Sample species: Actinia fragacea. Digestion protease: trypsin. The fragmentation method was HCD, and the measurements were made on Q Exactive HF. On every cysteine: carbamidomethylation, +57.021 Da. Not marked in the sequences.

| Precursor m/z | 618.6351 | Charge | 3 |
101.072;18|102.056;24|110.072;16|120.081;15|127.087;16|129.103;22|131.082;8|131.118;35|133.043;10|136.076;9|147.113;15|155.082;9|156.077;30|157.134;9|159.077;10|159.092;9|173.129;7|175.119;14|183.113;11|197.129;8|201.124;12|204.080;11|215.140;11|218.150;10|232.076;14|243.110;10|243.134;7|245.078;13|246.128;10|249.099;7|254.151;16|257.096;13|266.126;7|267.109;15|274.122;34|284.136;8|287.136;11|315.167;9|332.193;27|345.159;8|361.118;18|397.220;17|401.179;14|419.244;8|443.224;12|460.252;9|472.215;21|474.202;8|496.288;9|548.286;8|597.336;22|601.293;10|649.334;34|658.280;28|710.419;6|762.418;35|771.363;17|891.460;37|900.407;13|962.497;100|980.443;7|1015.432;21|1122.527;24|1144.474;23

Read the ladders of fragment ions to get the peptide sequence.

For precursor m/z 618.6351 and charge 3+: neutral mass 1852.883 Da.

y series read C-terminus first; origin at water plus a proton (19.018):
y1 156.077: +137.059 = H
y2 284.136: +128.059 = Q
y3 397.220: +113.084 = L/I
y4 496.288: +99.068 = V
y5 597.336: +101.048 = T
y6 710.419: +113.083 = L/I
Last y ion to MH+: 1143.47 = an open gap

b ions, from the N-terminus, starting at a proton (1.007):
b 658.280: +657.273 = an open gap
b 771.363: +113.083 = L/I
b 900.407: +129.044 = E
b 1015.432: +115.025 = D
b 1144.474: +129.042 = E

Together the steps give [657.273]LEDELTVLQH, with each open stretch written as its mass. L is written for L/I.

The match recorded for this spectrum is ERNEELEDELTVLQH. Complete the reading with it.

657.273 Da is ERNEE, whose residues add up to 657.272.
The peptide's calculated mass is 1852.880 Da.

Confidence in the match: very high
Peak assignments:
immonium Q	101.072
a1	102.056
immonium H	110.072
y1	156.077
y2-H2O	266.126
y2-NH3	267.109
y2	284.136
y3	397.220
y4	496.288
y5	597.336
b5	658.280
y6	710.419
b6	771.363
b7	900.407
b8	1015.432
b9	1144.474